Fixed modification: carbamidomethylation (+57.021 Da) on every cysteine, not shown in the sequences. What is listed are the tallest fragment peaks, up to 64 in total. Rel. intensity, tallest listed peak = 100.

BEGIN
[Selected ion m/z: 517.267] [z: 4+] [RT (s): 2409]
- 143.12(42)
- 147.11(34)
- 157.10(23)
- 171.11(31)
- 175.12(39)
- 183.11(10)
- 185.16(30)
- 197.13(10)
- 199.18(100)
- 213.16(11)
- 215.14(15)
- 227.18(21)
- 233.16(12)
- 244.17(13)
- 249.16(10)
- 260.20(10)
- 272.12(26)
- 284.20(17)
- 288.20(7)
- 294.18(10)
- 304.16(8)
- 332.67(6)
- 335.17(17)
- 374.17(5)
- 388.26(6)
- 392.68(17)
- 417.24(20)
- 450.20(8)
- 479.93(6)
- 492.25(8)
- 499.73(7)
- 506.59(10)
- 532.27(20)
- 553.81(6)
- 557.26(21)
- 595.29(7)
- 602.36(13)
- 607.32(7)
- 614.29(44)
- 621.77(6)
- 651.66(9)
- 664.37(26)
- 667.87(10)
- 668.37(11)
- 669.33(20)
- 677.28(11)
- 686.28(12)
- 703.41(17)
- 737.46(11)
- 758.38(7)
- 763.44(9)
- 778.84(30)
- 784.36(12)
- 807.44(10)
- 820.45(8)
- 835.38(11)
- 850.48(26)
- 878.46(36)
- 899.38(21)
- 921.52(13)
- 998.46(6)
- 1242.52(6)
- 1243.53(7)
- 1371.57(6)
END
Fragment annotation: 175.12 -> y1 +R, 304.16 -> y2 +E, 417.24 -> y3 +L, 532.27 -> y4 +D, 669.33 -> y5 +H, 335.17 -> y5^2, 784.36 -> y6 +D, 392.68 -> y6^2, 899.38 -> y7 +D, 450.20 -> y7^2, 998.46 -> y8 +V, 499.73 -> y8^2, 1242.52 -> y10 +DE, 621.77 -> y10^2, 1371.57 -> y11 +E, 686.28 -> y11^2, 778.84 -> y13^2 +GK, 835.38 -> y14^2 +L, 557.26 -> y14^3, 651.66 -> y17^3 +IGL, 227.18 -> b2 +LI, 284.20 -> b3 +G, 677.28 -> y11-H2O^2, 199.18 -> a2, 143.12 -> internal IG-CO, 171.11 -> internal IG, 1243.53 -> y10 13C
Peptide: LIGLLGKEDEVDDHDLER
Certainty: confident
Could also be: none
Formula: C88H144N24O33; Bond coverage: 15 of 17; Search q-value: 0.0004; Order taken from the database: G6-K7, D9-E10

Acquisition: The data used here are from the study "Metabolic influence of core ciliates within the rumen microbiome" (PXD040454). The analysed material came from Capra hircus. Conditions of this sample: material: rumen fluid. Proteins were proteolysed with trypsin. The instrument in this experiment was Q Exactive HF.